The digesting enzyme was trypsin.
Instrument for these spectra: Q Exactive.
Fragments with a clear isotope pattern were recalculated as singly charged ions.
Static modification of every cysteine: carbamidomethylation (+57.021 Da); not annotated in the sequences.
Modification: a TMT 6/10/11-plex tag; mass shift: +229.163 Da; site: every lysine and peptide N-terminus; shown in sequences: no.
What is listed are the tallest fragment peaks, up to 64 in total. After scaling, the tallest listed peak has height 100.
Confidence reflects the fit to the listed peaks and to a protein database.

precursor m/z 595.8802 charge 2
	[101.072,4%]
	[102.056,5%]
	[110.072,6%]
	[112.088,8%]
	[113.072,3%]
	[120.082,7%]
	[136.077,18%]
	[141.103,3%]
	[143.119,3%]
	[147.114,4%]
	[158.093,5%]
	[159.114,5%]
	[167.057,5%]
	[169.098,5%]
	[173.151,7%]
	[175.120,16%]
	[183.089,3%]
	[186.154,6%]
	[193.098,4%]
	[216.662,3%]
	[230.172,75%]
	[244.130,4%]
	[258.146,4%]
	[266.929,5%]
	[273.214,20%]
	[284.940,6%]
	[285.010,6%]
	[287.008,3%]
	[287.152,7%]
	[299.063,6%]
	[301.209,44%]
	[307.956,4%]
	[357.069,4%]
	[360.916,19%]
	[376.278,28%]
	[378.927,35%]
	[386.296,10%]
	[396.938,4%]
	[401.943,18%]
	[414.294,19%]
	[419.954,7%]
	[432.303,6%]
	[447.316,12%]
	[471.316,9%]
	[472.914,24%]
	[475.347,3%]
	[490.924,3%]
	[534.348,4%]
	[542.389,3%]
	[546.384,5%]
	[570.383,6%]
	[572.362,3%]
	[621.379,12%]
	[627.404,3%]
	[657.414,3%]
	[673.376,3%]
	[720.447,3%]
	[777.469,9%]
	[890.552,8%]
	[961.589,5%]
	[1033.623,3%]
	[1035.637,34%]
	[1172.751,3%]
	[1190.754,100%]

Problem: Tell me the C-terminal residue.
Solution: Lysine, symbol K.

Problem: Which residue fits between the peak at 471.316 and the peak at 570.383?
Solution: Between the peaks lies a gap of 99.067, matching valine (V), for which the residue mass is 99.068.

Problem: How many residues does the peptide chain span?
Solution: Residue count: 8.

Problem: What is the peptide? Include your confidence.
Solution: ALGVSSAK 0.99

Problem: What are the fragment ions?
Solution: cleaved tag at 230.17, int(GVS) at 244.13, a1 at 273.21, b1 at 301.21, y1 at 376.28, a2 at 386.30, b2 at 414.29, y2 at 447.32, b3 at 471.32, y3 at 534.35, a4 at 542.39, b4 at 570.38, y4 at 621.38, b5 at 657.41, y5 at 720.45, y6 at 777.47, y7 at 890.55, precursor at 1190.75

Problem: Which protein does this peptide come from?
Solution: Probable extra-cytoplasmic solute receptor (H16_B2116, Q0JZC6), residues 225 to 232.

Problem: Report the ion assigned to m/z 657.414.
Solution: m/z 657.414: b5, the first 5 residues (ALGVS), charge 1+.

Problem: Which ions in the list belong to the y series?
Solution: y1, y2, y3, y4, y5, y6 and y7.